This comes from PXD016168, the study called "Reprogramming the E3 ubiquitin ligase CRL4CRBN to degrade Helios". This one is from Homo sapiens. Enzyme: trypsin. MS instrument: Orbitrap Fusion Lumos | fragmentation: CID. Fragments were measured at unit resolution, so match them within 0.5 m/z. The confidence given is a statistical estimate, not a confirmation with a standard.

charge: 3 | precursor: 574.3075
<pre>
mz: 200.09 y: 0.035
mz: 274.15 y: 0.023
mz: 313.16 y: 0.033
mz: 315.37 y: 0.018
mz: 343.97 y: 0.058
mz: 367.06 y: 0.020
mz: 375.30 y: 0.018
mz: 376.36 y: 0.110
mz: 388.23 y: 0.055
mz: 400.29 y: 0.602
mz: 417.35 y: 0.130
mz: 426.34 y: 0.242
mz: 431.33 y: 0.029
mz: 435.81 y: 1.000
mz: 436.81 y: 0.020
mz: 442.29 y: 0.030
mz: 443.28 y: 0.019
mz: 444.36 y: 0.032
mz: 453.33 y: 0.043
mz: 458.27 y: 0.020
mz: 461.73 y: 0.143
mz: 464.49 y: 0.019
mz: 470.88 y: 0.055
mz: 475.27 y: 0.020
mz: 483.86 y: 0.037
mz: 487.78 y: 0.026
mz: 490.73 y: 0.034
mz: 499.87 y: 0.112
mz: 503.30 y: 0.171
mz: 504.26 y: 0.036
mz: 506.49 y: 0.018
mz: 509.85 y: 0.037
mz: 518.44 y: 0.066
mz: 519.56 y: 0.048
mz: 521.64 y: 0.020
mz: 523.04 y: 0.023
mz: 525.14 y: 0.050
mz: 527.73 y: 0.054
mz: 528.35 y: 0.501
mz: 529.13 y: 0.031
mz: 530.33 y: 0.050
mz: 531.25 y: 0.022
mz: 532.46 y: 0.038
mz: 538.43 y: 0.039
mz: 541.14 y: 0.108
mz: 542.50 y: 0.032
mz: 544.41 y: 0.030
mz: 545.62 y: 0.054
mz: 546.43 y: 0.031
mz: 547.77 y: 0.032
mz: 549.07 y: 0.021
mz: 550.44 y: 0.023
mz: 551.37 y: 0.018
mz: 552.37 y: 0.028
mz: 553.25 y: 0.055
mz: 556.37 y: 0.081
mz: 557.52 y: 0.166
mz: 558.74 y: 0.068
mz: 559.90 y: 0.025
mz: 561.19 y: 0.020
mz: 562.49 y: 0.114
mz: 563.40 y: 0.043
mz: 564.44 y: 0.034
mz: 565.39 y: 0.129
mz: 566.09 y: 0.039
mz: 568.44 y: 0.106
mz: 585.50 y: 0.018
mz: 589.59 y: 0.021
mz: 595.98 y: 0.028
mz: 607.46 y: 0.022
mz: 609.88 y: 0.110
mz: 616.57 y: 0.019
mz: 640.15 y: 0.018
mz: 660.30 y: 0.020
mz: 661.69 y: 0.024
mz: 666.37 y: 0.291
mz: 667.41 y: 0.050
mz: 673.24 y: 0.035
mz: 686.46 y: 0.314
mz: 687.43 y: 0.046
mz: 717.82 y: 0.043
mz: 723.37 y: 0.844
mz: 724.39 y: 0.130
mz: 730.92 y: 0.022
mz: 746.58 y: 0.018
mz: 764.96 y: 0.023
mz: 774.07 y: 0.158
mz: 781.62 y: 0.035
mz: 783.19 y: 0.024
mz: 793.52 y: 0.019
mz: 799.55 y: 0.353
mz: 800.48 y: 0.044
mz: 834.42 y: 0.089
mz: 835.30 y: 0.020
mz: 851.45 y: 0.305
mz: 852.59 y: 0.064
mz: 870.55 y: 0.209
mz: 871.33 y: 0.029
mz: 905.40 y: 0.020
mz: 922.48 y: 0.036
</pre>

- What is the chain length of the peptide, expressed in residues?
  Number of residues: 13.

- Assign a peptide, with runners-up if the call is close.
  1. [TMT6plex]-EVVELAQGYDNVR | 0.99

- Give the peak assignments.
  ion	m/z
y2	274.15
y3	388.23
y4	503.30
y5	666.37
y6	723.37
y7	851.45
y7++	426.34
y8	922.48
y8++	461.73
b3	557.52
b4	686.46
b5	799.55
b5++	400.29
b6	870.55
b6++	435.81
b7++	499.87
b8++	528.35
b9++	609.88
b12++	774.07
y7-NH3	834.42
y7-H2O++	417.35
prec-H2O+++	568.44
y4 M+1	504.26
b4 M+1	687.43
b5 M+1	800.48
y7-NH3 M+1	835.30

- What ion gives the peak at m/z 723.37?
  m/z 723.37 is due to y6, that is, the last 6 residues (GYDNVR), charge 1+.